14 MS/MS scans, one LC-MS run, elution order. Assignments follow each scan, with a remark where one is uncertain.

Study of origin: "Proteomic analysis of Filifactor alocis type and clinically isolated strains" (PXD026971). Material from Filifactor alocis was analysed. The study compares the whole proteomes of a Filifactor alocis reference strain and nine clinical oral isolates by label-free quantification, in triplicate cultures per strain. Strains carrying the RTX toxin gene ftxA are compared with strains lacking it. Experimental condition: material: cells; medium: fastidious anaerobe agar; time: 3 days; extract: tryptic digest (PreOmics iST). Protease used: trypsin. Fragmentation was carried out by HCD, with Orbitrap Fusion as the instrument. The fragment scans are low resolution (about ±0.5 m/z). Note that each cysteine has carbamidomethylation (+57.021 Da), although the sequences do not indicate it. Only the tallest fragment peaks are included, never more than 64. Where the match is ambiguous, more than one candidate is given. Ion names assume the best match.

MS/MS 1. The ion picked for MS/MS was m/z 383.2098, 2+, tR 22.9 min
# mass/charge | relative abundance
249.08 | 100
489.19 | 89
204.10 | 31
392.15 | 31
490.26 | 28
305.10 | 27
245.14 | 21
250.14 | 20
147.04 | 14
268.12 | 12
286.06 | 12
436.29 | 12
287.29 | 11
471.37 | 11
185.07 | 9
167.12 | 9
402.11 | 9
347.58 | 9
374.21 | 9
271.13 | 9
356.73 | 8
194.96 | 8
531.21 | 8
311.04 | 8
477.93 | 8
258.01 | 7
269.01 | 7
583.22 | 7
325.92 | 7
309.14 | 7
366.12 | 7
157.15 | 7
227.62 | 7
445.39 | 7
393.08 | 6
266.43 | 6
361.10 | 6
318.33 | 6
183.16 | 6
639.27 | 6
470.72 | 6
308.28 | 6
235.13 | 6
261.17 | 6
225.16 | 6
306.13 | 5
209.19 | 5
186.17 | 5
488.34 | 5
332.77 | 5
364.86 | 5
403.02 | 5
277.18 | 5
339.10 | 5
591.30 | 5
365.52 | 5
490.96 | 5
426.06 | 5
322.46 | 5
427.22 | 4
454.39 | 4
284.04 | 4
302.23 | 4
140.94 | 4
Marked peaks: 147.04 is y1 +K, 204.10 is y2 +G, 305.10 is y3 +T, 392.15 is y4 +S, 489.19 is y5 +P, 245.14 is y5²⁺, 277.18 is b2 +YI, 249.08 is a2, 393.08 is y4 M+1, 490.26 is y5 M+1
Match: YIPSTGK, leaning
Precursor neutral mass: 764.405 Da

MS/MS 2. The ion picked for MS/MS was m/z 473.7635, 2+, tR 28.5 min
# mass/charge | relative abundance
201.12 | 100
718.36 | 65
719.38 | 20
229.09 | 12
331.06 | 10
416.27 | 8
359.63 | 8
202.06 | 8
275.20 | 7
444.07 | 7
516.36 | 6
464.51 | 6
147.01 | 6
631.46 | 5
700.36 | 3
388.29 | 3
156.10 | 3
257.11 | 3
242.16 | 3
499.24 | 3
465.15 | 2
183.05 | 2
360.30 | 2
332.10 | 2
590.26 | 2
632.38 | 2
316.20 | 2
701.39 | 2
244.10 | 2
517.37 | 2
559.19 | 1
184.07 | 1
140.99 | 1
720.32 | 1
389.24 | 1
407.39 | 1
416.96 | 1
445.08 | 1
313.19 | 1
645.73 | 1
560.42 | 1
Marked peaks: 147.01 is y1 +K, 275.20 is y2 +K, 388.29 is y3 +I, 516.36 is y4 +Q, 631.46 is y5 +D, 718.36 is y6 +S, 416.27 is y7²⁺ +I, 229.09 is b2 +DI, 559.19 is b5 +SDQ, 257.11 is y2-H2O, 499.24 is y4-NH3, 700.36 is y6-H2O, 201.12 is a2, 517.37 is y4 M+1, 632.38 is y5 M+1, 719.38 is y6 M+1
Match: DISDQIKK, confident
PTMs: none
Chemical formula: C40H71N11O15
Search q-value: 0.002
Taxon: Filifactor alocis
Precursor neutral mass: 945.512 Da

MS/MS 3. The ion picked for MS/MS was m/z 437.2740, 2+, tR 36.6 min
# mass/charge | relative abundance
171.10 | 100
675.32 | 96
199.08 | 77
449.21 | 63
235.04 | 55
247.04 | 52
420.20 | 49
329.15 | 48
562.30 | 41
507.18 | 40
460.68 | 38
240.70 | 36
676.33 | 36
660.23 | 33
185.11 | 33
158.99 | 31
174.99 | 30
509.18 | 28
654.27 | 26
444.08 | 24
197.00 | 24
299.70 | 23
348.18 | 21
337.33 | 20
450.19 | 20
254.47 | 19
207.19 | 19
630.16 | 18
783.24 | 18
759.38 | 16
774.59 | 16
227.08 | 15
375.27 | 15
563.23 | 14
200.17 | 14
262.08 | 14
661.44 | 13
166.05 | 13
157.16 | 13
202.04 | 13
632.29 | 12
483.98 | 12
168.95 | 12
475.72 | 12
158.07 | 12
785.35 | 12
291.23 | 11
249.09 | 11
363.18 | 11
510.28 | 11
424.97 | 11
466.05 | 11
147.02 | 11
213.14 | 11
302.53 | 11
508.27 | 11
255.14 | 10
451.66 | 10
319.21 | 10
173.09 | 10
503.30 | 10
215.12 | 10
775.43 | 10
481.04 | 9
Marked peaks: 147.02 is y1 +K, 291.23 is y3 +GS, 348.18 is y4 +G, 449.21 is y5 +T, 562.30 is y6 +I, 675.32 is y7 +I, 774.59 is y8 +V, 199.08 is b2 +VV, 171.10 is a2, 450.19 is y5 M+1, 563.23 is y6 M+1, 676.33 is y7 M+1, 775.43 is y8 M+1
Match: VVIITGGSK, fairly confident
PTMs: none
Chemical formula: C39H72N10O12
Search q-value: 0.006
Taxon: Filifactor alocis
Precursor neutral mass: 872.533 Da

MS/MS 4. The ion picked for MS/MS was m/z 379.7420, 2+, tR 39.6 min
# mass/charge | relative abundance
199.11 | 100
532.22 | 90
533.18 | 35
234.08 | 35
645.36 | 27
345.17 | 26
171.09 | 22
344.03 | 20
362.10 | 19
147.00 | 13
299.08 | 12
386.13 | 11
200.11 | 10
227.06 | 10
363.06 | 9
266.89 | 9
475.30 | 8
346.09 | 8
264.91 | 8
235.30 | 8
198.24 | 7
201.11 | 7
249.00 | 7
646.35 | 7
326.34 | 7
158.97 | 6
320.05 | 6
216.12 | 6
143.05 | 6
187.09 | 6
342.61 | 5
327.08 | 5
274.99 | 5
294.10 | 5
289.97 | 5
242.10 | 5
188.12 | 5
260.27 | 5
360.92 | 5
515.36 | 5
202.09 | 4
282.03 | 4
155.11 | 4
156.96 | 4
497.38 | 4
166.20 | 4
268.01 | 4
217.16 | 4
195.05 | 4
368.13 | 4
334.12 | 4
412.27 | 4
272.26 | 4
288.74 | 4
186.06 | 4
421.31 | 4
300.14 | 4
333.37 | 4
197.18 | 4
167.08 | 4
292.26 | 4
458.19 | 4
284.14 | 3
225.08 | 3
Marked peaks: 147.00 is y1 +K, 234.08 is y2 +S, 362.10 is y3 +Q, 475.30 is y4 +L, 532.22 is y5 +G, 266.89 is y5²⁺, 645.36 is y6 +I, 227.06 is b2 +LI, 284.14 is b3 +G, 344.03 is y3-H2O, 345.17 is y3-NH3, 458.19 is y4-NH3, 199.11 is a2, 533.18 is y5 M+1, 646.35 is y6 M+1
Match: LIGLQSK, fairly confident
PTMs: none
Chemical formula: C34H63N9O10
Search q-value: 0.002
Taxon: Filifactor alocis
Precursor neutral mass: 757.469 Da

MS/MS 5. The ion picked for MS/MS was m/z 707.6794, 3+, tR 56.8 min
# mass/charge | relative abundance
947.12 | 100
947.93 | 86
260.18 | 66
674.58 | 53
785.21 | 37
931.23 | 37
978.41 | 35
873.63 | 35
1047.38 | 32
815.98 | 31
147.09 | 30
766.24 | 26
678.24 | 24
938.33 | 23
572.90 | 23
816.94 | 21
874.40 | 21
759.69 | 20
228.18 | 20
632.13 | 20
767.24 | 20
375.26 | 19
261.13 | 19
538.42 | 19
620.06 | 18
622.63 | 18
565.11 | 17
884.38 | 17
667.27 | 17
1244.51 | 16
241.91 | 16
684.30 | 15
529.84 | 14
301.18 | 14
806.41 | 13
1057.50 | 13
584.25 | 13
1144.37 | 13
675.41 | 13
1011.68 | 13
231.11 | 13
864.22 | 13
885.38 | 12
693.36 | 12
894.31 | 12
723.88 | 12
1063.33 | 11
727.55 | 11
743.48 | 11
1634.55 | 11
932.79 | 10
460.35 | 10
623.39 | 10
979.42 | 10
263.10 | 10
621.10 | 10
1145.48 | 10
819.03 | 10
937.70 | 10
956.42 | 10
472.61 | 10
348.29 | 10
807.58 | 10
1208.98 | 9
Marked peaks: none made
Match: none found
Precursor neutral mass: 2120.016 Da

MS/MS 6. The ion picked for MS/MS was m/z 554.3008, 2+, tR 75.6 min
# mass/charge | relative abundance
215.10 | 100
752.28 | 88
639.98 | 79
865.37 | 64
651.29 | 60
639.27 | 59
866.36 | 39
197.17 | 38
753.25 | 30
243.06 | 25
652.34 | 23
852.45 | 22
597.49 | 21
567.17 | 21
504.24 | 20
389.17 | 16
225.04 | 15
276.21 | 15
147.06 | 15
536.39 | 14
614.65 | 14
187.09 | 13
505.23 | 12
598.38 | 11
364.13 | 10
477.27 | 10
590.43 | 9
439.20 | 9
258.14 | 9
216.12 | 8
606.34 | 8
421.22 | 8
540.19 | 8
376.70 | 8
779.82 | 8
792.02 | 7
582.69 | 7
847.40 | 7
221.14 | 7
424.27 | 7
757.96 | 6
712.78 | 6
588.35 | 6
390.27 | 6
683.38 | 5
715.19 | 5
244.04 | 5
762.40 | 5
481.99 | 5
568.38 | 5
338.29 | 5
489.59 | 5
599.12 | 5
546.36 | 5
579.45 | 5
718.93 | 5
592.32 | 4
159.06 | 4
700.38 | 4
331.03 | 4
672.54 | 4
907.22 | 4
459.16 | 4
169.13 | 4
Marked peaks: 147.06 is y1 +K, 276.21 is y2 +E, 389.17 is y3 +L, 504.24 is y4 +D, 651.29 is y5 +F, 752.28 is y6 +T, 376.70 is y6²⁺, 865.37 is y7 +L, 243.06 is b2 +EI, 258.14 is y2-H2O, 847.40 is y7-H2O, 225.04 is b2-H2O, 338.29 is b3-H2O, 439.20 is b4-H2O, 215.10 is a2, 390.27 is y3 M+1, 652.34 is y5 M+1, 753.25 is y6 M+1, 866.36 is y7 M+1
Match: EILTFDLEK, confident
PTMs: none
Chemical formula: C51H82N10O17
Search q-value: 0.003
Taxon: Filifactor alocis
Precursor neutral mass: 1106.587 Da

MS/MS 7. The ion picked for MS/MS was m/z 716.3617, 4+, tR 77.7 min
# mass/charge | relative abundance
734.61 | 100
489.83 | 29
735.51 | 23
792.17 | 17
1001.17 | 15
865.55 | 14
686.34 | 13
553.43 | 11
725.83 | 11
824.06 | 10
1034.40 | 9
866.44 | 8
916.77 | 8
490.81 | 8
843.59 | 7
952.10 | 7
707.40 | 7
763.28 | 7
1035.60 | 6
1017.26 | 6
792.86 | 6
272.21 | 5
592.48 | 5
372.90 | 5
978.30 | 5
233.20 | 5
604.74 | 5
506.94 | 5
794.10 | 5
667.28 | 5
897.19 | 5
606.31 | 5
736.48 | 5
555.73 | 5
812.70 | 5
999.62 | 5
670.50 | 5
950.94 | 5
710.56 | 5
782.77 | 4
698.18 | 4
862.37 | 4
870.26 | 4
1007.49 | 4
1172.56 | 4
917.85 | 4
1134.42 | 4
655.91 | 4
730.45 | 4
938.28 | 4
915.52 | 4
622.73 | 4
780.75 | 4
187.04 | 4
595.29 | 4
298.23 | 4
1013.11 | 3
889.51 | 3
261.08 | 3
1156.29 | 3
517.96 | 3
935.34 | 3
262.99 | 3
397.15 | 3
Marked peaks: 730.45 is y7, 843.59 is y8 +L, 999.62 is y10 +VG, 686.34 is y14²⁺, 734.61 is y15²⁺ +P, 792.17 is y16²⁺ +D, 865.55 is y17²⁺ +F, 1001.17 is y20²⁺ +DGV, 763.28 is b7, 862.37 is b8 +V, 1034.40 is b10 +DG, 725.83 is y15-NH3²⁺ or y15-H2O²⁺
Match: FKDDVTGVDGVFDPGANEVGLRIEGAGK, fairly confident
PTMs: none
Chemical formula: C125H196N34O43
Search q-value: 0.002
Taxon: Filifactor alocis
Precursor neutral mass: 2861.418 Da

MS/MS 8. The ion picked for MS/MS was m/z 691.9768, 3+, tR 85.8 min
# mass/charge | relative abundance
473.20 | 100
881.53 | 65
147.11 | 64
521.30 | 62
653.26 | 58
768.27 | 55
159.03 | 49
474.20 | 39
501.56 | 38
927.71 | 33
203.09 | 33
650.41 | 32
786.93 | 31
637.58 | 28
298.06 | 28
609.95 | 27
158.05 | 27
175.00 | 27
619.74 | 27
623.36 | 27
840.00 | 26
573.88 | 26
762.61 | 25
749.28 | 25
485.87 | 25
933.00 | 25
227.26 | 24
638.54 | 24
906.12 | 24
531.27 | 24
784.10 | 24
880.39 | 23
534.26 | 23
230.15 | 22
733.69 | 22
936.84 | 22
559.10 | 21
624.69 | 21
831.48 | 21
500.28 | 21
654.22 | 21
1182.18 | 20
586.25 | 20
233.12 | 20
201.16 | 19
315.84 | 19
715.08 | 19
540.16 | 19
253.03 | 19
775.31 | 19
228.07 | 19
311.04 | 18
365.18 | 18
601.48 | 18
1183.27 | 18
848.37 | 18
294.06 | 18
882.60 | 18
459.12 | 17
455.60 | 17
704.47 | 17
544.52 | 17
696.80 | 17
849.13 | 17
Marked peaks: none made
Match: no confident match
Precursor neutral mass: 2072.909 Da

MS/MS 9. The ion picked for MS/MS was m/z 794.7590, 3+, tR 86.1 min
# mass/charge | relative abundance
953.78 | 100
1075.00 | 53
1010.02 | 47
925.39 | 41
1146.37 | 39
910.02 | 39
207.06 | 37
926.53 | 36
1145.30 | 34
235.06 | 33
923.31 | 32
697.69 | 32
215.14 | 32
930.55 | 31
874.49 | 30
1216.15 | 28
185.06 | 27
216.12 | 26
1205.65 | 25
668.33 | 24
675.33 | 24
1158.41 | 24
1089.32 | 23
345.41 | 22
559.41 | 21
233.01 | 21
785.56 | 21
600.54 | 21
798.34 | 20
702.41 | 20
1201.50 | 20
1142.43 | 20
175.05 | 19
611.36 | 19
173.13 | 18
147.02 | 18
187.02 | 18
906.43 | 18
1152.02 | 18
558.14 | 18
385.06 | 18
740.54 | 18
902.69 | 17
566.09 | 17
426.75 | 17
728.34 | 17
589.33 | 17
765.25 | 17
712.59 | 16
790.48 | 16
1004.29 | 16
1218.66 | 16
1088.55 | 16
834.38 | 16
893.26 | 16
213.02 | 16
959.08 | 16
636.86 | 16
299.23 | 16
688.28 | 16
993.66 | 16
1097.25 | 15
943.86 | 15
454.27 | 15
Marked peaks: 147.02 is y1 +K, 675.33 is y6, 902.69 is y8 +KV, 910.02 is y16²⁺, 953.78 is y17²⁺ +S, 1010.02 is y18²⁺ +L, 235.06 is b2 +AY, 906.43 is b8, 559.41 is y5-NH3, 207.06 is a2, 1075.00 is b19²⁺ or y19²⁺
Match: AYELSDINAENFIKVVDKVSK, leaning
Precursor neutral mass: 2381.255 Da

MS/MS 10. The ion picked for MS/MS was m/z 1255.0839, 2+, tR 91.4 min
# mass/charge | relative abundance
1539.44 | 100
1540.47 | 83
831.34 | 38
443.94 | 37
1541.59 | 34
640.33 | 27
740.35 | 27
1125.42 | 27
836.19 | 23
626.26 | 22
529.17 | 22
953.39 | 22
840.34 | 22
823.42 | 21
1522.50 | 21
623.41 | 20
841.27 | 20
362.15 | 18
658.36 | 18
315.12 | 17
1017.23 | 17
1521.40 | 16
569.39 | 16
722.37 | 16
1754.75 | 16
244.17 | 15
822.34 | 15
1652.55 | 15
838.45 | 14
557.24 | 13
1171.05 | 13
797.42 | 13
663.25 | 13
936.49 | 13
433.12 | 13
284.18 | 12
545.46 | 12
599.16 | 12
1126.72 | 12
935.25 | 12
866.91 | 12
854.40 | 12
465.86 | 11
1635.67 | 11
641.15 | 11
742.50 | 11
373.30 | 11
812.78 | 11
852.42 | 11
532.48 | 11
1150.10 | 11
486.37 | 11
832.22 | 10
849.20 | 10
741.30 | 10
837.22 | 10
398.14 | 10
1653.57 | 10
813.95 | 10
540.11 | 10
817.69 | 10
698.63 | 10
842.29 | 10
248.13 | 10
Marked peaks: none made
Match: no peptide assigned
Precursor neutral mass: 2508.153 Da

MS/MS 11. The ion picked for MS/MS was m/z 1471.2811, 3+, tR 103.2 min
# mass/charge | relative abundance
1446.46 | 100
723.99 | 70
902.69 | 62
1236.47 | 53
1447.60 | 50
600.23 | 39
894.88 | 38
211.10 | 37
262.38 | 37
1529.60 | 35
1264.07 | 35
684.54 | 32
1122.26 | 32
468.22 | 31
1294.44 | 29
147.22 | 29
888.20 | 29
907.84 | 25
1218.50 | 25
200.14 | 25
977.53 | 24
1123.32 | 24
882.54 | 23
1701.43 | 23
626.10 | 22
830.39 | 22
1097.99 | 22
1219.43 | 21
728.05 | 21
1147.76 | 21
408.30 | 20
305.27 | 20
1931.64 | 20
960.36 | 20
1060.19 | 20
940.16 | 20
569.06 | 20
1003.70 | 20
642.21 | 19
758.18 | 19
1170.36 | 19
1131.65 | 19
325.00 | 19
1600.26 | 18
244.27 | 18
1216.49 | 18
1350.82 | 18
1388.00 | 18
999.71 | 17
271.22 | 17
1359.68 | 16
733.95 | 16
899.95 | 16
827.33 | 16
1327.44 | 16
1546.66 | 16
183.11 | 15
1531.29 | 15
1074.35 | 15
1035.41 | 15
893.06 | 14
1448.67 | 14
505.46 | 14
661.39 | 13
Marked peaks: none made
Match: no peptide assigned
Precursor neutral mass: 4410.821 Da

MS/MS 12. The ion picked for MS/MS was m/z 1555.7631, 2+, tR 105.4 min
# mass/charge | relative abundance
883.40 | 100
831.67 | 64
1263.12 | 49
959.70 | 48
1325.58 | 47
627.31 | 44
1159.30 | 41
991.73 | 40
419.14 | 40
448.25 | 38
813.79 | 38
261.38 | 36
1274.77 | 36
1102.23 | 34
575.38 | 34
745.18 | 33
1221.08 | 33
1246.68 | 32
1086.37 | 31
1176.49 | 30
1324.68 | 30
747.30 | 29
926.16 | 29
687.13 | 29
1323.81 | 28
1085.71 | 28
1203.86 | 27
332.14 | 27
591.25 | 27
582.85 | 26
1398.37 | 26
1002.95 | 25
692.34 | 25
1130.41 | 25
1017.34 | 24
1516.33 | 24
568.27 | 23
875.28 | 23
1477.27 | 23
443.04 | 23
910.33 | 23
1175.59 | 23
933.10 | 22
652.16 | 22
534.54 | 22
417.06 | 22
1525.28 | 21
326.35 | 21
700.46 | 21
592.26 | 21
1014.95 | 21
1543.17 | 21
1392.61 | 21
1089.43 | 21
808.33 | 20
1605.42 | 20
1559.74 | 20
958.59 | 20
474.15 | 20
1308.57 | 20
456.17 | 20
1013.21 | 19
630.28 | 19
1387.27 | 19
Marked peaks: none made
Match: unknown
Precursor neutral mass: 3109.512 Da

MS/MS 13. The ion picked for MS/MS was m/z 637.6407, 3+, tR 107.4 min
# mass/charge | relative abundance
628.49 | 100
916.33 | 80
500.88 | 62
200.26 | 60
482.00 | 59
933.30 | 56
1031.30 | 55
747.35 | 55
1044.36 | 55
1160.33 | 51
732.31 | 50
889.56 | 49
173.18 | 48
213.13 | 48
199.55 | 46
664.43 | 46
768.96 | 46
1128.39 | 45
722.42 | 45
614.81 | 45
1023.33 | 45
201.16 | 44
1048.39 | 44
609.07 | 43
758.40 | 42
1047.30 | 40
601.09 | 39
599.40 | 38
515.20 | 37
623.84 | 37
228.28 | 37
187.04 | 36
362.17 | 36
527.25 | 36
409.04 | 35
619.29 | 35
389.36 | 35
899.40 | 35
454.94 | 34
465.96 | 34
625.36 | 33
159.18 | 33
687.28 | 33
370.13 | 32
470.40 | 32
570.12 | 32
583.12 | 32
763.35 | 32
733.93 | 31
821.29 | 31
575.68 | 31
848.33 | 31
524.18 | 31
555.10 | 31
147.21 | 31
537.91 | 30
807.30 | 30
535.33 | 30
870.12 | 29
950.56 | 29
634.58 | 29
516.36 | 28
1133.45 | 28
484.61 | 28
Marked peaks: none made
Match: no confident match
Precursor neutral mass: 1909.900 Da

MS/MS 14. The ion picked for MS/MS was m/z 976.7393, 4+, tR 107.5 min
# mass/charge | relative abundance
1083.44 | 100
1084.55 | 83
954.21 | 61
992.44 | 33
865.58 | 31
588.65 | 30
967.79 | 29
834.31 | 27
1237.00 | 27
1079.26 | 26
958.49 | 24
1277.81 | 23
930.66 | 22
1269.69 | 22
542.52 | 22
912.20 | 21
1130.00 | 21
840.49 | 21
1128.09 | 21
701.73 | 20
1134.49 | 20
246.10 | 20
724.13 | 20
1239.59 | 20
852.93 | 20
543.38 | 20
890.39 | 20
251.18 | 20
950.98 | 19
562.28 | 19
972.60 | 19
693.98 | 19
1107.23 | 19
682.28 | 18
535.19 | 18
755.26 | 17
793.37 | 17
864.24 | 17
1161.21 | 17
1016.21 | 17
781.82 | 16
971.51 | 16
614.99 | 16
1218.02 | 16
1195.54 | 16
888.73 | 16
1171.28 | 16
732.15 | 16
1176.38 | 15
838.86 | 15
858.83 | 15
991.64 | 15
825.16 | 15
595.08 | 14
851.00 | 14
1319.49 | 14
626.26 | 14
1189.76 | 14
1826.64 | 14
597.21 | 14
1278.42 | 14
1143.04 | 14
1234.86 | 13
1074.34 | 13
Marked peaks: 588.65 is y6, 701.73 is y7 +I, 1083.44 is y11, 542.52 is y11²⁺, 793.37 is b7, 992.44 is b10 +AAG, 1277.81 is b13 +IAT, 251.18 is a2, 972.60 is precursor-H2O⁴⁺, 1084.55 is y11 M+1
Match: MFNEGDVAAGIATCFPDTGVDILLGAGGAPEGVITAAAVR, leaning
Precursor neutral mass: 3902.928 Da